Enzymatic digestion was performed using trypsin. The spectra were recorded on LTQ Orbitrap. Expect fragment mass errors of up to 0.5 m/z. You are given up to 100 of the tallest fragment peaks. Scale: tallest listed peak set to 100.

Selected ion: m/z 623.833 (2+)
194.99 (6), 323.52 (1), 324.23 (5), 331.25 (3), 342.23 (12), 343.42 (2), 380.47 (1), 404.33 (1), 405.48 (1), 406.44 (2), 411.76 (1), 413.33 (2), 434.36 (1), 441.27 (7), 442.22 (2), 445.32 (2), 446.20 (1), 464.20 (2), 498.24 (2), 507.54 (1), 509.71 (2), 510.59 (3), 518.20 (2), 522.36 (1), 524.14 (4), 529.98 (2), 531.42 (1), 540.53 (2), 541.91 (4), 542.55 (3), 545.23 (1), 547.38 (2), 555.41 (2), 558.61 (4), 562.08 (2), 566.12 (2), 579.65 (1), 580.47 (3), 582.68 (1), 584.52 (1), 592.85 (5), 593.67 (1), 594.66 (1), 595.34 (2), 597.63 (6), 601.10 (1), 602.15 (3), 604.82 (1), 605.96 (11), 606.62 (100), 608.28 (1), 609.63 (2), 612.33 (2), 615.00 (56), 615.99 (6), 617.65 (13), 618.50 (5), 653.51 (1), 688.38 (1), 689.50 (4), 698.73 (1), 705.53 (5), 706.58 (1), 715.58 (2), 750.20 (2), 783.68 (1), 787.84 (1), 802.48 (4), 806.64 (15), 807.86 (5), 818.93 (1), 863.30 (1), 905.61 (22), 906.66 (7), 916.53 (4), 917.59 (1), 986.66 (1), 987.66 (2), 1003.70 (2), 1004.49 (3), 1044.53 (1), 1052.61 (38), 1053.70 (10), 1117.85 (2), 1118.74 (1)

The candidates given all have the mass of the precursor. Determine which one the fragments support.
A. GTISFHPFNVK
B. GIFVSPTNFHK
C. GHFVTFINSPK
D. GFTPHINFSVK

Option C. Counting the matched b and y ions gives 4 for A, 4 for B, 16 for C and 4 for D.

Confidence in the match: 99%
Matched peaks: 615.00 prec-H2O²⁺ | 1052.61 y(9) | 905.61 y(8) | 806.64 y(7) | 342.23 b(3) | 1053.70 y(9)+i | 441.27 b(4) | 906.66 y(8)+i | 194.99 b(2) | 705.53 y(6) | 324.23 b(3)-H2O | 802.48 b(7) | 689.50 b(6) | 916.53 b(8) | 331.25 y(3) | 595.34 y(10)²⁺ | 445.32 y(4) | 442.22 b(4)+i | 917.59 b(8)+i | 706.58 y(6)+i